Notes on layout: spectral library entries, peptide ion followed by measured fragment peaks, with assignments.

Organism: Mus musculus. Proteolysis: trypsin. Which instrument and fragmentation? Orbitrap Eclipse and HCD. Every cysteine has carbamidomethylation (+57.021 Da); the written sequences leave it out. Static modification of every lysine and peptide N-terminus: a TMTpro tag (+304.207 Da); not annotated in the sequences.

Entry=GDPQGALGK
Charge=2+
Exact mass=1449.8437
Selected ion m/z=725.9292
| Peak m/z | INTENSITY | annotation |
| :--- | :--- | :--- |
| 1295.738 | 7 |  |
| 1294.643 | 9 |  |
| 1293.727 | 8 |  |
| 1293.625 | 6 |  |
| 1292.724 | 6 |  |
| 1290.709 | 14 |  |
| 1290.620 | 7 |  |
| 1289.720 | 6 |  |
| 1289.624 | 5 |  |
| 1274.609 | 5 |  |
| 1215.030 | 4 |  |
| 1118.532 | 4 |  |
| 1000.532 | 8 | b8 |
| 974.594 | 61 | y7 |
| 943.514 | 13 | b7 |
| 939.556 | 6 |  |
| 918.543 | 4 |  |
| 833.507 | 5 |  |
| 830.432 | 19 | b6 |
| 826.465 | 4 |  |
| 820.475 | 7 |  |
| 817.381 | 4 |  |
| 814.456 | 7 |  |
| 813.458 | 5 |  |
| 802.438 | 9 | a6 |
| 759.391 | 5 | b5 |
| 749.484 | 12 | y5 |
| 702.374 | 11 | b4 |
| 692.462 | 7 | y4 |
| 674.378 | 7 | a4 |
| 663.398 | 7 |  |
| 625.385 | 6 |  |
| 621.426 | 22 | y3 |
| 587.348 | 5 |  |
| 548.373 | 6 |  |
| 508.341 | 38 | y2 |
| 487.802 | 4 | y7(2+) |
| 477.263 | 100 | b2 |
| 451.319 | 27 | y1 |
| 433.273 | 7 |  |
| 418.298 | 5 |  |
| 405.278 | 6 |  |
| 388.288 | 11 |  |
| 376.251 | 7 |  |
| 367.462 | 4 |  |
| 362.235 | 11 | b1 |
| 360.029 | 5 |  |
| 359.027 | 4 |  |
| 354.177 | 8 | int. PQGA |
| 348.256 | 5 |  |
| 305.214 | 23 | whole tag |
| 299.062 | 8 |  |
| 260.926 | 4 |  |
| 233.180 | 15 |  |
| 232.177 | 8 |  |
| 230.170 | 22 |  |
| 226.119 | 7 | int. PQ |
| 181.602 | 14 |  |
| 181.595 | 22 |  |
| 175.119 | 20 |  |
| 174.152 | 4 |  |
| 167.055 | 5 |  |
| 115.087 | 4 |  |
| 110.071 | 8 |  |
Match confidence: 0.99

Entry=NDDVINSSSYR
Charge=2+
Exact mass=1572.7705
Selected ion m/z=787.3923
| Peak m/z | INTENSITY | annotation |
| :--- | :--- | :--- |
| 1418.656 | 30 |  |
| 1417.651 | 27 |  |
| 1416.649 | 20 |  |
| 1413.637 | 39 |  |
| 1412.638 | 29 |  |
| 1401.634 | 18 |  |
| 1399.626 | 17 |  |
| 1398.630 | 15 |  |
| 1395.616 | 26 |  |
| 1383.616 | 7 |  |
| 1344.606 | 6 |  |
| 1269.559 | 5 |  |
| 1155.528 | 9 | y10 |
| 1066.386 | 6 |  |
| 1040.499 | 47 | y9 |
| 1023.477 | 9 | y9-NH3 |
| 1022.487 | 8 | y9-H2O |
| 925.473 | 94 | y8 |
| 896.385 | 5 |  |
| 861.461 | 10 | b5 |
| 826.405 | 18 | y7 |
| 809.379 | 6 | y7-NH3 |
| 748.379 | 36 | b4 |
| 723.436 | 17 |  |
| 723.386 | 7 |  |
| 713.323 | 15 | y6 |
| 696.295 | 20 | y6-NH3 |
| 690.413 | 5 |  |
| 649.311 | 56 | b3 |
| 599.277 | 16 | y5 |
| 585.260 | 6 |  |
| 534.283 | 12 | b2 |
| 516.168 | 5 |  |
| 512.245 | 12 | y4 |
| 493.186 | 6 |  |
| 451.320 | 10 |  |
| 425.214 | 8 | y3 |
| 419.257 | 7 | b1 |
| 408.187 | 9 | y3-NH3 |
| 406.262 | 13 |  |
| 349.047 | 5 |  |
| 345.104 | 7 |  |
| 343.067 | 5 |  |
| 338.182 | 12 | y2 |
| 321.155 | 18 | y2-NH3 |
| 305.214 | 17 | whole tag |
| 288.204 | 6 |  |
| 271.103 | 6 |  |
| 259.942 | 5 |  |
| 255.145 | 5 |  |
| 233.180 | 12 |  |
| 232.177 | 6 |  |
| 230.170 | 26 |  |
| 228.134 | 10 | int. IN |
| 223.108 | 12 |  |
| 215.735 | 5 |  |
| 202.082 | 7 | int. NS |
| 187.108 | 5 |  |
| 184.071 | 5 | int. NS-H2O |
| 181.598 | 100 |  |
| 175.119 | 50 | y1 |
| 158.092 | 16 | y1-NH3 |
| 136.076 | 20 | immonium Y |
| 115.086 | 7 |  |
Match confidence: 0.99